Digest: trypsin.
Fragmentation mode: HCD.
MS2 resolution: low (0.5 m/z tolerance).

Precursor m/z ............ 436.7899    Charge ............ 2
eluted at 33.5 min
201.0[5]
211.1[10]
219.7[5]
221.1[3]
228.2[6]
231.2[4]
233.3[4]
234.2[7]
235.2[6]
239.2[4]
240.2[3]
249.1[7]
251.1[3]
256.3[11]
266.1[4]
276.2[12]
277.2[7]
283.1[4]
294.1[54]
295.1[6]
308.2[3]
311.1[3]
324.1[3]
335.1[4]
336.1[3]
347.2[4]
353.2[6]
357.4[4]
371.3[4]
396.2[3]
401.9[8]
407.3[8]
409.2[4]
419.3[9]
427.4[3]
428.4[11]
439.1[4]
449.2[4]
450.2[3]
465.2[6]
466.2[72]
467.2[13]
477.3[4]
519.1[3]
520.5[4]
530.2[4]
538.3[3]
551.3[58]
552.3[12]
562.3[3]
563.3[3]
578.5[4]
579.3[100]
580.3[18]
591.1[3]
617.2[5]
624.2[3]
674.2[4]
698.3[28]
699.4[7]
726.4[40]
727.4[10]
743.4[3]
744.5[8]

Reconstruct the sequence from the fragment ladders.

In neutral form, the 2+ precursor at m/z 436.7899 has a mass of 871.565 Da.

From the N-terminus, the b series, with one proton (1.007) as its origin:
b2 256.3: +255.3 = a gap that may be R + V (this step gives no order)
b3 353.2: +96.9 = P
b4 466.2: +113.0 = L/I
b5 579.3: +113.1 = L/I
b6 726.4: +147.1 = F
From the last b ion up to MH+ less water: 128.2 = K/Q

What the steps support is [255.3]PLLF(K/Q); they leave the rest open. Any L could be I.

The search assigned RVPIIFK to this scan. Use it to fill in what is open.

RV accounts for the 255.3 gap (calc. 255.170).
Calculated mass 871.564 Da; observed 871.565 Da.

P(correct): 99%
Fragment matches:
b5	579.3
b4	466.2
y2	294.1
b6	726.4
b5 13C	580.3
b4 13C	467.2
y2-H2O	276.2
b2	256.3
b6 13C	727.4
y3	407.3
b3	353.2
a2	228.2
b3-H2O	335.1